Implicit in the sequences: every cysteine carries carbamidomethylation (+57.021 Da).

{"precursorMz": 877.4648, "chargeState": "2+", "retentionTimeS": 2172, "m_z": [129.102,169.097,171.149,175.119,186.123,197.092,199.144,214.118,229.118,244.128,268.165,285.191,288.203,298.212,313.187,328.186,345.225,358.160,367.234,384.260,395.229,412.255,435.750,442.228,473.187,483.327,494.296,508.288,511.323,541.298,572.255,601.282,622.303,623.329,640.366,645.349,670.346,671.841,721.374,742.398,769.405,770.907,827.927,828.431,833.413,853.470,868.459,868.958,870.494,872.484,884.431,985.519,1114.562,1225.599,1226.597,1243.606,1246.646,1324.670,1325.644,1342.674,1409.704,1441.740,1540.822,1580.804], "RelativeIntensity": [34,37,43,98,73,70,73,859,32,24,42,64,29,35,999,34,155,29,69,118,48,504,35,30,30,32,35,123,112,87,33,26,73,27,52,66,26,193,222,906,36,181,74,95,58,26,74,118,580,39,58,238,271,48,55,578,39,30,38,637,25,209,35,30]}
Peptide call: VNVVVEEDKPHYGLR
Probability: 0.99
Other possibilities: none
Modified residues: none | Monoisotopic mass: 1752.9159 Da | Error: -0.5 ppm | Cleavages seen: 14 of 14 | Protein's organism: Homo sapiens
Fragment assignments: internal VV-CO = 171.149; y_1 = 175.119; a_2 = 186.123; b_2-NH3 = 197.092; internal VV = 199.144; b_2 = 214.118; internal VE = 229.118; internal DK = 244.128; a_3 = 285.191; y_2 = 288.203; internal VVV = 298.212; b_3 = 313.187; internal VVE = 328.186; y_3 = 345.225; internal VEE = 358.160; a_4 = 384.260; b_4-NH3 = 395.229; b_4 = 412.255; y_7 2+ = 435.750; internal VEED = 473.187; a_5 = 483.327; b_5-NH3 = 494.296; y_4 = 508.288; b_5 = 511.323; y_10 2+ = 622.303; b_6 = 640.366; y_5 = 645.349; y_11 2+ = 671.841; y_12 2+ = 721.374; y_6 = 742.398; b_7 = 769.405; y_13 2+ = 770.907; y_14 2+ = 827.927; y_14 2+ isotope = 828.431; y_7-NH3 = 853.470; precursor-H2O 2+ = 868.459; precursor-NH3 2+ = 868.958; y_7 = 870.494; b_8 = 884.431; y_8 = 985.519; y_9 = 1114.562; y_10-H2O = 1225.599; y_10-H2O isotope = 1226.597; y_10 = 1243.606; b_11 = 1246.646; y_11-H2O = 1324.670; y_11-NH3 = 1325.644; y_11 = 1342.674; b_12 = 1409.704; y_12 = 1441.740; y_13 = 1540.822

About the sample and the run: This sample is of Homo sapiens origin. The peptides result from digestion with trypsin. Acquired with HCD fragmentation.